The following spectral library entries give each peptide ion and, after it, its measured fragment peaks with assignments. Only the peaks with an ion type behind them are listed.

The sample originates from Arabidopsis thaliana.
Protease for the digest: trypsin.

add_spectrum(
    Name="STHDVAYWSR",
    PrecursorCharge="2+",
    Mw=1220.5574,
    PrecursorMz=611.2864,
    mz_values=np.array([158.091,159.091,175.119,245.125,253.093,308.135,326.145,441.175,448.228,517.248,540.245,567.766,602.274,682.327,781.402,896.426,1033.485]),
    intensity_values=np.array([40,33,57,46,211,80,76,281,124,999,103,81,89,504,488,995,200]),
    ion=["y1-NH3","W immonium","y1","y2-NH3","internal HD","b3-H2O","b3","b4","y3","y8²⁺","b5","y9²⁺","parent-H2O²⁺","y5","y6","y7","y8"]
)
Probability correct: 0.99

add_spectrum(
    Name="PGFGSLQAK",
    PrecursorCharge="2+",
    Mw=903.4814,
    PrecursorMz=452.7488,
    mz_values=np.array([147.113,155.082,201.124,218.151,242.150,329.183,346.210,459.292,541.277,546.323,603.345,750.413,807.437]),
    intensity_values=np.array([105,394,64,209,67,84,87,98,84,97,381,398,999]),
    ion=["y1","b2","y2-NH3","y2","internal LQ","y3-NH3","y3","y4","b6-H2O","y5","y6","y7","y8"]
)
Probability correct: 0.99

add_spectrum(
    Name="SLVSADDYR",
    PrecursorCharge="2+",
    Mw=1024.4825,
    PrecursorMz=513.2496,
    mz_values=np.array([158.093,159.113,173.129,175.119,187.108,201.124,338.183,453.210,568.235,639.274,726.307,825.375]),
    intensity_values=np.array([28,52,856,103,37,497,552,110,61,230,999,733]),
    ion=["y1-NH3","internal VS-CO","a2","y1","internal VS","b2","y2","y3","y4","y5","y6","y7"]
)
Probability correct: 0.99

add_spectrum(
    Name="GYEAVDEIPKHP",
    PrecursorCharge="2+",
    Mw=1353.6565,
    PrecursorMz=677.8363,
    mz_values=np.array([173.091,193.096,201.086,221.091,226.154,235.118,245.075,253.128,350.133,363.209,381.221,421.169,478.274,591.355,835.423,934.493,1005.528,1134.563,1221.587]),
    intensity_values=np.array([65,999,183,771,517,161,50,328,599,172,65,295,789,63,653,372,323,134,162]),
    ion=["internal EA-CO","a2","internal EA","b2","internal PK","y2-H2O","internal DE","y2","b3","y3-H2O","y3","b4","y4","y5","y7","y8","y9","y10","b11-H2O"]
)
Probability correct: 0.99